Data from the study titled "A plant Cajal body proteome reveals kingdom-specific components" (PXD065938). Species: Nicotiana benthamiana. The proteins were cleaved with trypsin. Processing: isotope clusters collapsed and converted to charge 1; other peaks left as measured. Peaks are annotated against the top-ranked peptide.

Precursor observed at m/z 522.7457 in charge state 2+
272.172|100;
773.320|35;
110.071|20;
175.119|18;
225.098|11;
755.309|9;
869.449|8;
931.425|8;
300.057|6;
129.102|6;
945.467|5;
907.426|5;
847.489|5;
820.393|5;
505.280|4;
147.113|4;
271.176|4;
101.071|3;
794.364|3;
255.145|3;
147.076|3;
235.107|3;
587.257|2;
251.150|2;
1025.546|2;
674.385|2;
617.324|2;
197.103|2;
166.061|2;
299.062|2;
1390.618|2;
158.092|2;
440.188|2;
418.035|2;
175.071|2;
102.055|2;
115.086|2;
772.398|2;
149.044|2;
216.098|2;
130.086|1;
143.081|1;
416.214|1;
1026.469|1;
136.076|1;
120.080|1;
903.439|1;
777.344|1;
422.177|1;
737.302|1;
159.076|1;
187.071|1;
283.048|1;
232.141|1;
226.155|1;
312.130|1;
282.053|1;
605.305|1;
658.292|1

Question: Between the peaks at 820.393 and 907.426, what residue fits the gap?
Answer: That is a gap of 87.033, so it matches serine (S) (residue mass 87.032).

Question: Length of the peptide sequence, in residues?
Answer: The peptide is 9 residues long.

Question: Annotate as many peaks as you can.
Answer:
175.119 y1 +R
272.172 y2 +P
605.305 y5 +FAD
820.393 y7 +SQ
907.426 y8 +S
225.098 b2 +HS
312.130 b3 +S
440.188 b4 +Q
587.257 b5 +F
658.292 b6 +A
773.320 b7 +D
158.092 y1-17
255.145 y2-17
422.177 b4-18
755.309 b7-18
197.103 a2
147.076 internal SS-28
159.076 internal AD-28
175.071 internal SS
187.071 internal AD
216.098 internal SQ
101.071 immonium Q
110.071 immonium H
120.080 immonium F

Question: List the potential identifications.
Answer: HSSQFADPR
Confidence in the match: confident
Lower-ranked matches: none close

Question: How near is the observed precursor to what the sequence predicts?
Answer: The error is -1.5 ppm relative to the theoretical m/z of 522.7465.

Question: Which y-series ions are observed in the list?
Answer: y1, y2, y5, y7 and y8.